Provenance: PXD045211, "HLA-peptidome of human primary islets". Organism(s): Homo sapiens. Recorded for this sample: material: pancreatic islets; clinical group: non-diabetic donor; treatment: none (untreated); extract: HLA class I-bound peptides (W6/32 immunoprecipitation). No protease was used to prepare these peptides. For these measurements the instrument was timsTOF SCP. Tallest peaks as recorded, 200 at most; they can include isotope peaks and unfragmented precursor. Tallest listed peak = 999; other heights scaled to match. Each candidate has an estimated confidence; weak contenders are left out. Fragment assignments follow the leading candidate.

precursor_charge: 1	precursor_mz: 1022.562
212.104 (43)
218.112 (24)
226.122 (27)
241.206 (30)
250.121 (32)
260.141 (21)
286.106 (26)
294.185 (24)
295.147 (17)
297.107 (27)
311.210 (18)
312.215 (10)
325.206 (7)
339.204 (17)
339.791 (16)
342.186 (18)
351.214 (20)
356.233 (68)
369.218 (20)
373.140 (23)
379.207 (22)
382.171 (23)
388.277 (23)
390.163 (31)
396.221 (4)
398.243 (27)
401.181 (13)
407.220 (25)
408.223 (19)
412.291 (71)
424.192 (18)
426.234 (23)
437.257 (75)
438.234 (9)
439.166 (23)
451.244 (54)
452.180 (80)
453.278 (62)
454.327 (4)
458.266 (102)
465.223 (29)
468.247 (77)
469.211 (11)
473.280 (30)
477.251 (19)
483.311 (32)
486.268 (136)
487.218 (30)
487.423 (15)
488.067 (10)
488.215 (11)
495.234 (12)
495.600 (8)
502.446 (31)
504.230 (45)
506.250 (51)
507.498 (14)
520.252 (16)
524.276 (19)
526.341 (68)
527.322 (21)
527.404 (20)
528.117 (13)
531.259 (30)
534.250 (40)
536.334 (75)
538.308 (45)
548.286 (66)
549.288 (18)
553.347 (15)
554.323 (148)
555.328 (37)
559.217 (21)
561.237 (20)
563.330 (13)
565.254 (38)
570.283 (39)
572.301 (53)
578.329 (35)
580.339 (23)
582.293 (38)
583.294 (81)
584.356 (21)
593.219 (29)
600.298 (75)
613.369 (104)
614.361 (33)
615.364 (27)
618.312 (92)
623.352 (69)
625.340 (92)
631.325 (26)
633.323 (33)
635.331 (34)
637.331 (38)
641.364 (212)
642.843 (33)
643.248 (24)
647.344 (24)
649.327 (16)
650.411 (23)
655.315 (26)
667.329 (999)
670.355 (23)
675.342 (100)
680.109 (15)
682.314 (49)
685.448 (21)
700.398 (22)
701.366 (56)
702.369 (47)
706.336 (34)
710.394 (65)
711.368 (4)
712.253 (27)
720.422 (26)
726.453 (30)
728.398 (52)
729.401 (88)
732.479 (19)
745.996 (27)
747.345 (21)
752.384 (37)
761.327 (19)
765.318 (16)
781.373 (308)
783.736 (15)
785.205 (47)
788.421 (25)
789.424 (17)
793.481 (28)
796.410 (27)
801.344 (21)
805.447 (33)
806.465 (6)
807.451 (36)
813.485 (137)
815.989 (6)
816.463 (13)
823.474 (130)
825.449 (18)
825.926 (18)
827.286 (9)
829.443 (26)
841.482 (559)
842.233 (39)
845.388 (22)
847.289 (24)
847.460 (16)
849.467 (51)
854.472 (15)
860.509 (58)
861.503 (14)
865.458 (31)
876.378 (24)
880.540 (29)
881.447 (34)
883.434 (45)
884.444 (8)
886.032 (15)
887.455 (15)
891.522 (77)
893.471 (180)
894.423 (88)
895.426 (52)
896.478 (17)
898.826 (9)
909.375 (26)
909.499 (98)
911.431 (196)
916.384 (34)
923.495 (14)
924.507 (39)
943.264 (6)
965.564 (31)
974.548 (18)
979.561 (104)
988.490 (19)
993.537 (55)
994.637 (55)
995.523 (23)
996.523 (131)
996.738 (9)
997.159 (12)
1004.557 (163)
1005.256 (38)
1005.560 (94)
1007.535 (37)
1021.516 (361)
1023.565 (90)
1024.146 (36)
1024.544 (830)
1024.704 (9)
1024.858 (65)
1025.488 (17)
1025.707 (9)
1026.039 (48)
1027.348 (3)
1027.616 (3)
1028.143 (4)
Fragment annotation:
667.329 → y6
841.482 → b8
781.373 → y7
641.364 → b6
1004.557 → parent-H2O
554.323 → b5
813.485 → a8
823.474 → b8-H2O
613.369 → a6
1005.560 → parent-H2O iso1
536.334 → b5-H2O
623.352 → b6-H2O
356.233 → b3
526.341 → a5
710.394 → b7-H2O
453.278 → b4
728.398 → b7
570.283 → y5
555.328 → b5 iso1
426.234 → int. INPT
700.398 → a7
649.327 → y6-H2O
711.368 → b7-NH3
Sequences that fit:
1) KINPTSSLY 99%
Modifications: none
Calculated mass: 1021.5444 Da
Matched intensity: 33%
Cleavages seen: 7 of 8
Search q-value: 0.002
Source protein: Centriole and centriolar satellite protein OFD1 (OFD1, O75665)
Protein's organism: Homo sapiens
Measured neutral mass: 1021.555 Da
Order not fixed by the main ion series: K1-I2